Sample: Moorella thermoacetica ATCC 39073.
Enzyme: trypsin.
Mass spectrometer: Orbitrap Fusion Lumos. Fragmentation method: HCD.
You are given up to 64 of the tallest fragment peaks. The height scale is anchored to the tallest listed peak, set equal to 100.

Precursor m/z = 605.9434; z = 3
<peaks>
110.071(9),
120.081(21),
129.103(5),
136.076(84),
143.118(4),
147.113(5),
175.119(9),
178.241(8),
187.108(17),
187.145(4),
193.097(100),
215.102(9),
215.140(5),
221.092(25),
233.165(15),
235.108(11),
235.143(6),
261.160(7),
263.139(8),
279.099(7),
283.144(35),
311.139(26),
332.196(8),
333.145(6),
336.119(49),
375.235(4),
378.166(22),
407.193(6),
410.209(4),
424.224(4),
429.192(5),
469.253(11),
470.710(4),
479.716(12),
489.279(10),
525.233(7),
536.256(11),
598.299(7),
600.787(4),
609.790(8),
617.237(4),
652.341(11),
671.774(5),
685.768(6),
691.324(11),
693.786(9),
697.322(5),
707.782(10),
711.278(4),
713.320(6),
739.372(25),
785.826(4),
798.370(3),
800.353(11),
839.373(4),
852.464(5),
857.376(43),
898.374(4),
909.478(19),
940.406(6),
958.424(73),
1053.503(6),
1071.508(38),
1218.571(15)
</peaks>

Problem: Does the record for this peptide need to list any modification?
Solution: None to report.

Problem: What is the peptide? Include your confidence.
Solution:
  GYDVYFLTGSDEHGQK	99%

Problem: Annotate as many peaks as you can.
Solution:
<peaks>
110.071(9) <imm(H)>,
120.081(21) <imm(F)>,
129.103(5) <y1-18>,
136.076(84) <imm(Y)>,
143.118(4) <unassigned>,
147.113(5) <y1>,
175.119(9) <unassigned>,
178.241(8) <unassigned>,
187.108(17) <DV-28 internal>,
187.145(4) <LT-28 internal>,
193.097(100) <a2>,
215.102(9) <DV internal>,
215.140(5) <LT internal>,
221.092(25) <b2>,
233.165(15) <FL-28 internal>,
235.108(11) <unassigned>,
235.143(6) <VY-28 internal>,
261.160(7) <FL internal>,
263.139(8) <VY internal>,
279.099(7) <YD internal>,
283.144(35) <YF-28 internal>,
311.139(26) <YF internal>,
332.196(8) <y3>,
333.145(6) <unassigned>,
336.119(49) <b3>,
375.235(4) <unassigned>,
378.166(22) <YDV internal>,
407.193(6) <unassigned>,
410.209(4) <VYF internal>,
424.224(4) <YFL internal>,
429.192(5) <y8(2+)>,
469.253(11) <y4>,
470.710(4) <y9-18(2+)>,
479.716(12) <y9(2+)>,
489.279(10) <unassigned>,
525.233(7) <DVYF internal>,
536.256(11) <y10(2+)>,
598.299(7) <y5>,
600.787(4) <y11-18(2+)>,
609.790(8) <y11(2+)>,
617.237(4) <unassigned>,
652.341(11) <unassigned>,
671.774(5) <unassigned>,
685.768(6) <unassigned>,
691.324(11) <y12(2+)>,
693.786(9) <unassigned>,
697.322(5) <unassigned>,
707.782(10) <unassigned>,
711.278(4) <unassigned>,
713.320(6) <y6>,
739.372(25) <unassigned>,
785.826(4) <unassigned>,
798.370(3) <y14(2+)>,
800.353(11) <y7>,
839.373(4) <y8-18>,
852.464(5) <unassigned>,
857.376(43) <y8>,
898.374(4) <unassigned>,
909.478(19) <unassigned>,
940.406(6) <y9-18>,
958.424(73) <y9>,
1053.503(6) <y10-18>,
1071.508(38) <y10>,
1218.571(15) <y11>
</peaks>

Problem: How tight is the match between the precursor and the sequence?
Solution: Calculated m/z 605.9443 implies an error of -1.5 ppm.